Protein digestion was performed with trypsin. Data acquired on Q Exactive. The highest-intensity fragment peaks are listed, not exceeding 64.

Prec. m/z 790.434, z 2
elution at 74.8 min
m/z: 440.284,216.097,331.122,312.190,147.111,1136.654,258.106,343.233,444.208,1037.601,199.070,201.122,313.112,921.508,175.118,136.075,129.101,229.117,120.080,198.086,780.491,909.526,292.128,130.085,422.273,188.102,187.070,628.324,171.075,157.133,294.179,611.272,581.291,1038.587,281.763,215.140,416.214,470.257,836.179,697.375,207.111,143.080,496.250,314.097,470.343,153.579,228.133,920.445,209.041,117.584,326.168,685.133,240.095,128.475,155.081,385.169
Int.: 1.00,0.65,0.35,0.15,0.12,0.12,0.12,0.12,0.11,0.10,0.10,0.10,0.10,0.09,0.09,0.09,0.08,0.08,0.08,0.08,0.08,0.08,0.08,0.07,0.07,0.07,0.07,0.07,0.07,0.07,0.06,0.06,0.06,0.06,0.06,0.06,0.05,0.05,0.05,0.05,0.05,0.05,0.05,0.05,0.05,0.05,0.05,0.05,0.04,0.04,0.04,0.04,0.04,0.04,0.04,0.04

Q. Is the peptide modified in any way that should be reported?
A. No reportable modification.

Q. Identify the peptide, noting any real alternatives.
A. NTDIVQELNLPPVK (almost certain, 99%)

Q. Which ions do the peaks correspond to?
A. {"y1-H2O": 129.101, "y1-NH3": 130.085, "y1": 147.111, "a2": 188.102, "b2-H2O": 198.086, "b2-NH3": 199.070, "internal DI-CO": 201.122, "b2": 216.097, "internal VQ": 228.133, "internal DI": 229.117, "internal QE-H2O": 240.095, "internal QE": 258.106, "internal PPV": 294.179, "b3-H2O": 313.112, "b3-NH3": 314.097, "b3": 331.122, "y3": 343.233, "a4": 416.214, "y4-H2O": 422.273, "y4": 440.284, "b4": 444.208, "internal IVQE": 470.257, "y7": 780.491, "y8": 909.526, "y9": 1037.601, "y10": 1136.654}